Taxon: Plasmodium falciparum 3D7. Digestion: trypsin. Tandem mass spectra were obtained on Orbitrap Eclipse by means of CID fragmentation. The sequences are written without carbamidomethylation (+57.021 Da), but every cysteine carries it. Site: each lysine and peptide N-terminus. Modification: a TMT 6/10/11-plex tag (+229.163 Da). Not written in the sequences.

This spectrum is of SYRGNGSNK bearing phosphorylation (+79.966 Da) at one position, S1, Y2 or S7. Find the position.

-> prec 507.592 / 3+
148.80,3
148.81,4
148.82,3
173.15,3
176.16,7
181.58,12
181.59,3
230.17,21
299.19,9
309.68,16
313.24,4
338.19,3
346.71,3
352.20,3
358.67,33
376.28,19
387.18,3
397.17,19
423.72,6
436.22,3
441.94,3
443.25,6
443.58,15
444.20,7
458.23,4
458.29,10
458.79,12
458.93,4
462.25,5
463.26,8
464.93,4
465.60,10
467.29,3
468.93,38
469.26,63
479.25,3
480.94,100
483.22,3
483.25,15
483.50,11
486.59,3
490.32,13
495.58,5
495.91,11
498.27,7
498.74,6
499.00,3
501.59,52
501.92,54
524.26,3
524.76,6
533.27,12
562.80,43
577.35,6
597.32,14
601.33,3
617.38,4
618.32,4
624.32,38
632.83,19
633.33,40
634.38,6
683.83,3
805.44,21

The assignment to S1 agrees with b1 at 397.17 and y8^2 at 562.80, while the assignment to Y2 does not. b3^2 at 358.67, y8^2 at 562.80 and y6 at 805.44 will fit S1 but will not fit S7. The site turns out to be S1: S[Phospho]YRGNGSNK.

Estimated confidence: confident
Fragment ions: 376.28 y1 | 490.32 y2 | 577.35 y3 | 805.44 y6 | 562.80 y8^2 | 397.17 b1 | 358.67 b3^2 | 387.18 b4^2 | 444.20 b5^2 | 462.25 b2-H3PO4 | 309.68 b3-H3PO4^2 | 338.19 b4-H3PO4^2 | 423.72 b6-H3PO4^2 | 524.26 b8-H3PO4^2 | 501.59 parent-H2O^3 | 501.92 parent-NH3^3 | 230.17 cleaved tag